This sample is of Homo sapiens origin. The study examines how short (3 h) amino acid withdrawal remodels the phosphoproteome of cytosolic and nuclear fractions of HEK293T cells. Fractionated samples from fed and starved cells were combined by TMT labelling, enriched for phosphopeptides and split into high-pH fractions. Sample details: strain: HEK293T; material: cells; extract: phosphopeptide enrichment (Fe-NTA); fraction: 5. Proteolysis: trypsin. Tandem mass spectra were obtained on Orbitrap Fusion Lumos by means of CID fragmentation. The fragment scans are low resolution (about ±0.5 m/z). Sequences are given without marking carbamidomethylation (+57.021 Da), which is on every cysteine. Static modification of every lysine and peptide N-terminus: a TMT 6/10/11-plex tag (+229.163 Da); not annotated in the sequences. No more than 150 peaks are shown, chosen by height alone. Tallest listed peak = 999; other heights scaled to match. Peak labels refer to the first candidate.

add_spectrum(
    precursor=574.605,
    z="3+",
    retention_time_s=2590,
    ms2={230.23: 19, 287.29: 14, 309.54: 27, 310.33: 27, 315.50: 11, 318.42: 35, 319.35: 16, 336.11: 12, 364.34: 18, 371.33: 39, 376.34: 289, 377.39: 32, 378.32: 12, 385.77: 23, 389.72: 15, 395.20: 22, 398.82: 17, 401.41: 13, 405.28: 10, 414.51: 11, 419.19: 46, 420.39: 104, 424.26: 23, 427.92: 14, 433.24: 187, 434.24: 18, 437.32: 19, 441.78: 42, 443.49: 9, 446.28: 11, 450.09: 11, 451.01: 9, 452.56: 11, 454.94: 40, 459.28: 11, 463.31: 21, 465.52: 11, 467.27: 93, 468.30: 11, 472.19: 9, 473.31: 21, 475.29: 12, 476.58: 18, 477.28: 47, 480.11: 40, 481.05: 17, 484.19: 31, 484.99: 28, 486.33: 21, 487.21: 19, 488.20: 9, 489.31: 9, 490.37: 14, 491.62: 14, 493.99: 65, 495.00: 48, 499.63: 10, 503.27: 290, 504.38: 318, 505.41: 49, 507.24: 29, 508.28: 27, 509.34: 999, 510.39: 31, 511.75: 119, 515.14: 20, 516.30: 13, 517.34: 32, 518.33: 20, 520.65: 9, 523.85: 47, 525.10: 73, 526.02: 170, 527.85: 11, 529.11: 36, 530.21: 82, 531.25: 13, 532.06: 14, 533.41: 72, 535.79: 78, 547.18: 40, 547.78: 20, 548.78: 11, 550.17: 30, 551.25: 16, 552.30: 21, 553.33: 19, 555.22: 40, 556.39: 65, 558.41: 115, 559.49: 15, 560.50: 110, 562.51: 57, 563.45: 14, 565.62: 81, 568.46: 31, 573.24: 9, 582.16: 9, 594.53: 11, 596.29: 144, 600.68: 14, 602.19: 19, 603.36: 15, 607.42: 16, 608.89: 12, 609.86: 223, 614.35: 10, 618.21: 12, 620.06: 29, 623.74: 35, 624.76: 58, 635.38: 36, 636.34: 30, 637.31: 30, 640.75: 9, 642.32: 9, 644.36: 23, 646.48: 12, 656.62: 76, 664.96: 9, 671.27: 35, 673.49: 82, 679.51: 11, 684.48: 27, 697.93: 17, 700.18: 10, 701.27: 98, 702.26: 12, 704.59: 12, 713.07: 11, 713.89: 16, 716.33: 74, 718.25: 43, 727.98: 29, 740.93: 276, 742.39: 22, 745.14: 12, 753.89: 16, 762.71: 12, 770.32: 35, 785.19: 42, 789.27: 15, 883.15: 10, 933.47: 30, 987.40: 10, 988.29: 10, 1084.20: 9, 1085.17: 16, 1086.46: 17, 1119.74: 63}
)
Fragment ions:
mz,ion
376.34,y1 +K
433.24,y2 +G
504.38,y3 +A
671.27,y4 +S(+79.97)
742.39,y5 +A
420.39,y6 2+ +P
530.21,b2 +WN
716.33,b4 +SV
526.02,b7 2+ +S(+79.97)PA
609.86,b8 2+ +S(+79.97)
673.49,b10 2+ +AG
644.36,y5-H3PO4
547.78,y9-H3PO4 2+
441.78,b6-H3PO4 2+
477.28,b7-H3PO4 2+
596.29,b9-H3PO4 2+
624.76,b10-H3PO4 2+
377.39,y1 13C
434.24,y2 13C
505.41,y3 13C
531.25,b2 13C
Hits:
1. WNSVS(+79.97)PAS(+79.97)AGK (98%)
Mods: phosphorylation on S5 and phosphorylation on S8
Molecular formula: C64[13C]8H116N16[15N]2O26P2
Share of listed intensity explained: 29%
Bonds covered: 8 of 10
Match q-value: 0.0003
Observed mass: 1720.793 Da
Residues the ladder does not order: W1-N2, S3-V4